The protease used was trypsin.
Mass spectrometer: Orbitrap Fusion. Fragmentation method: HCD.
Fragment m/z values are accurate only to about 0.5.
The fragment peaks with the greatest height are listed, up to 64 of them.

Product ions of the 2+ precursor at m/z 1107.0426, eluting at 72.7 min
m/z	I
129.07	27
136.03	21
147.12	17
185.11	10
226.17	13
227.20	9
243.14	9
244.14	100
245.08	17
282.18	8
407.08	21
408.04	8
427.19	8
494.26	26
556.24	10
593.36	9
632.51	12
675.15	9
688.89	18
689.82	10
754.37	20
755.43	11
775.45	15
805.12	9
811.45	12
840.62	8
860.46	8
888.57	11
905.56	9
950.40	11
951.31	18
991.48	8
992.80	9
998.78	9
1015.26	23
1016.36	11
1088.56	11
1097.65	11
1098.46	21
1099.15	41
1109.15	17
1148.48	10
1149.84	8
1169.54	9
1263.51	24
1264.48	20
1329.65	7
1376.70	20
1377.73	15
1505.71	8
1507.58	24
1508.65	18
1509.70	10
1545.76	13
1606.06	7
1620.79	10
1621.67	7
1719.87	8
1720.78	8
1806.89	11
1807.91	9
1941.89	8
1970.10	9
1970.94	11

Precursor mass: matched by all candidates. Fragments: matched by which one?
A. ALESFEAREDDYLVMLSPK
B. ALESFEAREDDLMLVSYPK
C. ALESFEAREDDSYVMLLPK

Choice B (ALESFEAREDDLMLVSYPK).

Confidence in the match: near certain
Assigned peaks:
147.12,y1
244.14,y2
407.08,y3
494.26,y4
593.36,y5
1015.26,y17^2+
185.11,b2
1148.48,b10
1263.51,b11
632.51,b11^2+
1376.70,b12
688.89,b12^2+
1507.58,b13
754.37,b13^2+
1620.79,b14
1719.87,b15
860.46,b15^2+
1806.89,b16
129.07,y1-H2O
226.17,y2-H2O
1941.89,a17
950.40,y8 or y16^2+
136.03,immonium Y
408.04,y3 13C
1264.48,b11 13C
1377.73,b12 13C
1508.65,b13 13C
1621.67,b14 13C
1720.78,b15 13C
1807.91,b16 13C